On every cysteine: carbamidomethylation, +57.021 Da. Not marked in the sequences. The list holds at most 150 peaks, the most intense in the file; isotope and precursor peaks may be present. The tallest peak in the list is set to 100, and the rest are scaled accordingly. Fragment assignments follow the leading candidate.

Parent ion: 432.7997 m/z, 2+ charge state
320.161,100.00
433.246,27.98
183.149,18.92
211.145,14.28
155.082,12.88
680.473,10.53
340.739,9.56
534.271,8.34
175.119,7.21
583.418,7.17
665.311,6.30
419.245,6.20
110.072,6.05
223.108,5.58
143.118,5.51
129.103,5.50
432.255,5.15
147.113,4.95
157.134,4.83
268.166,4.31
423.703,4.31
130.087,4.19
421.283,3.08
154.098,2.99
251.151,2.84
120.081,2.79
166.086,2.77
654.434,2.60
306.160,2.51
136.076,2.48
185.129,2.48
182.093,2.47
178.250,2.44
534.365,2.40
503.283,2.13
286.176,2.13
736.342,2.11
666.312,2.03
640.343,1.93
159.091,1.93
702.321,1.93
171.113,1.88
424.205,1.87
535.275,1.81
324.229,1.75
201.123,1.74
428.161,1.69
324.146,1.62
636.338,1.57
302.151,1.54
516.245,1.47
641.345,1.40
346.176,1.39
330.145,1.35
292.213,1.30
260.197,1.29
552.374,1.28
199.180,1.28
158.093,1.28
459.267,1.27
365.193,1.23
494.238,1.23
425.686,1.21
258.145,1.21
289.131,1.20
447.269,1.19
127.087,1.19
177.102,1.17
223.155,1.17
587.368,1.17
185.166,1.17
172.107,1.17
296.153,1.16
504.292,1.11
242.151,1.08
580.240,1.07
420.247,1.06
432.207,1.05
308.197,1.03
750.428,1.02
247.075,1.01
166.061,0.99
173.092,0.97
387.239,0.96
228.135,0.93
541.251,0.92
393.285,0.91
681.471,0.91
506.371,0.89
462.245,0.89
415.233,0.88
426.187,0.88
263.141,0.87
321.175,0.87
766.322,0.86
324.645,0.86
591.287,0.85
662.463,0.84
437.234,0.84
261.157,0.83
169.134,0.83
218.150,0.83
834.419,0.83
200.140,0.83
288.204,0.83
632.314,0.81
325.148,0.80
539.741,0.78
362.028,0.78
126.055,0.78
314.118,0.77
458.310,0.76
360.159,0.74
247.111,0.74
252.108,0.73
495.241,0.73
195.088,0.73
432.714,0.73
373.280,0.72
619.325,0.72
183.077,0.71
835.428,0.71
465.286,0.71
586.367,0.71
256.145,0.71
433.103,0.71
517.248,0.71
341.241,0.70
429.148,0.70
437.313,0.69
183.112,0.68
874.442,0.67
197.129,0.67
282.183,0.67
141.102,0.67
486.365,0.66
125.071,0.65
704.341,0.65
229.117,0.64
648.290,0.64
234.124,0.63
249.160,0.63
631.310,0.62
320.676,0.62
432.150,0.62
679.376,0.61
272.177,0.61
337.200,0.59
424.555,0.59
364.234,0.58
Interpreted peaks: nothing assigned
Ranked matches: no reliable match

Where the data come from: The sample analysed here came from Moorella thermoacetica ATCC 39073. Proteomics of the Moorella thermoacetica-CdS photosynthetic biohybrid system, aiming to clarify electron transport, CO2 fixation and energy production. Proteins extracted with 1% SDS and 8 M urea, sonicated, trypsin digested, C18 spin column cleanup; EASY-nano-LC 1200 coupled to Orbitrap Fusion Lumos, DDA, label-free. Experimental condition: strain: ATCC 39073. Digestion: trypsin. Fragmentation: HCD; instrument: Orbitrap Fusion Lumos.